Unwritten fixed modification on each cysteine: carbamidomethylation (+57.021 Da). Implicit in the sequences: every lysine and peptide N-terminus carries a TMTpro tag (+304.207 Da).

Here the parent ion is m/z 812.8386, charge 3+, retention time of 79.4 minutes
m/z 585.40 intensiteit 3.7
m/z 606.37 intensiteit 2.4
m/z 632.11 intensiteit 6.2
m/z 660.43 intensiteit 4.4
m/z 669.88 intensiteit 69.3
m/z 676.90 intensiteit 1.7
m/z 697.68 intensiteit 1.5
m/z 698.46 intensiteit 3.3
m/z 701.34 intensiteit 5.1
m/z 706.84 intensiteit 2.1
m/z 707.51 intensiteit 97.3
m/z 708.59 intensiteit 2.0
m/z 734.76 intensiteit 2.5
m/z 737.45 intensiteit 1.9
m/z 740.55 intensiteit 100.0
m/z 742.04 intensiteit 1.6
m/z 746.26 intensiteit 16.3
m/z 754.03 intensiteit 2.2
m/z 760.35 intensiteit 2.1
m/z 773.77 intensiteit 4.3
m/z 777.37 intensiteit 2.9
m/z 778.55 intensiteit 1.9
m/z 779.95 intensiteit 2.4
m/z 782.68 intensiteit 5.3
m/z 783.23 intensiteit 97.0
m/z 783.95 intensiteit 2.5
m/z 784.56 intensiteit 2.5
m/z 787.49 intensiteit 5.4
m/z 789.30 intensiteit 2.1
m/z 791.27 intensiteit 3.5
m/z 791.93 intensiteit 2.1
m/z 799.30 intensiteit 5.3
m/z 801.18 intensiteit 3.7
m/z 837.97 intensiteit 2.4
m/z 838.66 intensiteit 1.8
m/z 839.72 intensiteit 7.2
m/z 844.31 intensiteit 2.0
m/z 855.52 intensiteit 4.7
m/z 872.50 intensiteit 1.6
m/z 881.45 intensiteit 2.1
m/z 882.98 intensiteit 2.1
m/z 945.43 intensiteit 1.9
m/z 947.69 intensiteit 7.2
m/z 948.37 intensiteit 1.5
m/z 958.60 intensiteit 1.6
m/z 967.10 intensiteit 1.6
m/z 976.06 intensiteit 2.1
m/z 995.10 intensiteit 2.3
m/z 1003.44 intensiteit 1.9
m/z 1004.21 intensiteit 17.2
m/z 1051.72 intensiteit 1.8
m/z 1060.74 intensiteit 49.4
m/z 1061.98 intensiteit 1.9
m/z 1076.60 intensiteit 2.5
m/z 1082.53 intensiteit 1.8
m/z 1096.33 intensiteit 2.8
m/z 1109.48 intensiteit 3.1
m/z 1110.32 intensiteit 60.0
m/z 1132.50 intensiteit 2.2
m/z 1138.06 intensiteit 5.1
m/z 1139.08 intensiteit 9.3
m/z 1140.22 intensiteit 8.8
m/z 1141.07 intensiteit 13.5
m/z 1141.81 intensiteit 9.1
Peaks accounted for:
746.26  b6²⁺
947.69  b10²⁺
1004.21  b11²⁺
1060.74  b12²⁺
707.51  b12³⁺
1110.32  b13²⁺
740.55  b13³⁺
783.23  b14³⁺
1141.81  a2
669.88  b11³⁺ or b4²⁺
Putative peptide: KKPAGPSVSELIVQA - confident, 99%
Formula: C92[13C]21H193N21[15N]6O30
Error: +0.3 ppm
Bond coverage: 6 of 14
Protein: Histone H1.1 (H1-1, P43275)
Location: 35-49
Protein's organism: Mus musculus
Order taken from the database: K1-P6, S7-E10

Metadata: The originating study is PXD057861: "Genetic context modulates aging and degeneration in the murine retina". organism=Mus musculus. Sample conditions: material: retina; mixed conditions: nine mouse strains at 4, 12 and 18 months, both sexes, plus pooled carrier channel. Cleavage enzyme: trypsin. Instrument = Orbitrap Eclipse; fragmentation = CID. Expect fragment mass errors of up to 0.5 m/z.